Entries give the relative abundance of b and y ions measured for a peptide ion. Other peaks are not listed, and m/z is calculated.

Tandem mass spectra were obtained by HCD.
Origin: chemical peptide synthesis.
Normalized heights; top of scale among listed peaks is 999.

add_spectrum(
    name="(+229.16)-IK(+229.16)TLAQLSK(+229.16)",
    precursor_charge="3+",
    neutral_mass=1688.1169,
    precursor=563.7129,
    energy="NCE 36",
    peaks=[(343.254,160,"b1"),(350.760,90,"b2^2"),(376.276,480,"y1"),(401.284,360,"b3^2"),(457.826,769,"b4^2"),(463.308,729,"y2"),(493.344,490,"b5^2"),(557.373,999,"b6^2"),(576.392,460,"y3"),(613.915,290,"b7^2"),(657.431,160,"b8^2"),(673.942,280,"y8^2"),(704.450,310,"y4"),(775.488,490,"y5"),(888.572,160,"y6"),(914.644,80,"b4"),(985.681,100,"b5"),(989.619,130,"y7")]
)

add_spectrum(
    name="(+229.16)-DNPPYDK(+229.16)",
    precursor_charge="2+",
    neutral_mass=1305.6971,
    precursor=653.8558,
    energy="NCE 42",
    peaks=[(345.197,839,"b1"),(376.213,90,"y4^2"),(376.276,999,"y1"),(424.739,130,"y5^2"),(459.240,699,"b2"),(491.303,170,"y2"),(556.293,260,"b3"),(654.366,729,"y3"),(751.419,509,"y4"),(816.409,80,"b5"),(848.472,559,"y5"),(931.436,170,"b6"),(962.514,80,"y6")]
)

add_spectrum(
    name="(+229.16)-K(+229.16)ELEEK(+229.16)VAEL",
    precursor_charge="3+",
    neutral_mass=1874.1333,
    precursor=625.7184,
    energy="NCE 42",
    peaks=[(132.102,100,"y1"),(261.145,20,"y2"),(294.218,210,"b1^2"),(332.182,20,"y3"),(358.739,999,"b2^2"),(415.281,270,"b3^2"),(479.802,380,"b4^2"),(544.324,440,"b5^2"),(587.428,80,"b1"),(716.471,130,"b2"),(722.953,100,"b6^2"),(772.487,60,"b7^2"),(788.508,110,"y5"),(808.005,30,"b8^2"),(829.555,50,"b3"),(872.527,10,"b9^2"),(917.551,80,"y6"),(958.597,90,"b4"),(1046.593,80,"y7"),(1087.640,110,"b5"),(1159.677,70,"y8"),(1288.720,50,"y9")]
)

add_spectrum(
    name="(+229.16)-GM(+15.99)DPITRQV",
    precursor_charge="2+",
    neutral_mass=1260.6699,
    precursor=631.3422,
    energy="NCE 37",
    peaks=[(246.145,32,"y2"),(287.192,32,"b1"),(402.246,32,"y3"),(508.773,64,"b7^2"),(549.254,322,"b3"),(713.430,999,"y6"),(759.391,32,"b5")]
)

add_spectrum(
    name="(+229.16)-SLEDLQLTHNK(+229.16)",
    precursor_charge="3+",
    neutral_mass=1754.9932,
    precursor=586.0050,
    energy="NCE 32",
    peaks=[(314.192,589,"y3^2"),(317.202,40,"b1"),(364.716,290,"y4^2"),(376.276,310,"y1"),(421.258,140,"y5^2"),(430.286,60,"b2"),(485.288,30,"y6^2"),(490.319,859,"y2"),(541.830,190,"y7^2"),(559.329,120,"b3"),(599.343,20,"y8^2"),(627.378,669,"y3"),(633.848,70,"b9^2"),(663.864,10,"y9^2"),(674.356,999,"b4"),(690.870,80,"b10^2"),(720.406,20,"y10^2"),(728.425,460,"y4"),(787.440,440,"b5"),(841.509,180,"y5"),(915.498,629,"b6"),(969.568,30,"y6"),(1028.583,210,"b7"),(1129.630,150,"b8")]
)

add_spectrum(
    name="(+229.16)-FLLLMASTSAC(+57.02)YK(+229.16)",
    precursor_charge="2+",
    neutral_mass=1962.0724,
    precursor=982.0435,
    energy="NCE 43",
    peaks=[(376.276,500,"y1"),(377.239,969,"b1"),(490.323,999,"b2"),(539.339,200,"y2"),(603.407,839,"b3"),(699.370,170,"y3"),(716.491,480,"b4"),(770.407,110,"y4"),(847.531,170,"b5"),(857.439,90,"y5"),(918.568,80,"b6"),(958.487,60,"y6"),(1045.519,50,"y7"),(1116.556,70,"y8"),(1247.596,40,"y9")]
)

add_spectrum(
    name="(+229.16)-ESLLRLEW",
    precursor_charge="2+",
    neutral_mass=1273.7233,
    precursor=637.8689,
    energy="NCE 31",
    peaks=[(205.097,200,"y1"),(334.140,50,"y2"),(359.213,230,"b1"),(414.761,519,"b5^2"),(446.245,80,"b2"),(471.303,110,"b6^2"),(535.824,999,"b7^2"),(559.329,460,"b3"),(603.325,70,"y4"),(672.413,260,"b4"),(716.409,80,"y5"),(829.493,90,"y6"),(916.525,480,"y7")]
)

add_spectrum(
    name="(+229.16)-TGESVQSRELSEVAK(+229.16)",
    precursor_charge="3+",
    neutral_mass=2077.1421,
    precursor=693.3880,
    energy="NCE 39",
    peaks=[(331.218,322,"b1"),(376.276,838,"y1"),(388.239,145,"b2"),(447.313,999,"y2"),(517.282,516,"b3"),(537.791,274,"b8^2"),(546.381,628,"y3"),(580.845,48,"y8^2"),(602.312,161,"b9^2"),(604.314,693,"b4"),(624.361,81,"y9^2"),(658.854,81,"b10^2"),(675.424,403,"y4"),(688.391,242,"y10^2"),(702.370,129,"b11^2"),(703.382,612,"b5"),(737.925,97,"y11^2"),(762.456,596,"y5"),(766.891,451,"b12^2"),(781.441,322,"y12^2"),(816.426,161,"b13^2"),(831.441,435,"b6"),(845.962,48,"y13^2"),(851.944,129,"b14^2"),(874.473,306,"y14^2"),(875.540,226,"y6"),(918.473,145,"b7"),(1004.583,193,"y7")]
)

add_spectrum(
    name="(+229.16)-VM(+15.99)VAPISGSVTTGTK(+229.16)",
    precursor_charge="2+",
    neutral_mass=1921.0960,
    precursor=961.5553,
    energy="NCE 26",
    peaks=[(329.239,450,"b1"),(376.276,270,"y1"),(476.274,230,"b2"),(477.323,80,"y2"),(534.345,260,"y3"),(575.342,390,"b3"),(635.393,190,"y4"),(638.869,80,"y11^2"),(646.380,999,"b4"),(736.440,250,"y5"),(743.432,30,"b5"),(797.440,40,"y14^2"),(835.509,60,"y6"),(856.516,160,"b6"),(922.541,80,"y7"),(943.548,110,"b7"),(979.562,150,"y8"),(1000.570,40,"b8"),(1066.594,230,"y9"),(1087.602,30,"b9"),(1276.731,849,"y11"),(1347.768,270,"y12"),(1388.766,50,"b12"),(1446.837,90,"y13"),(1593.872,90,"y14")]
)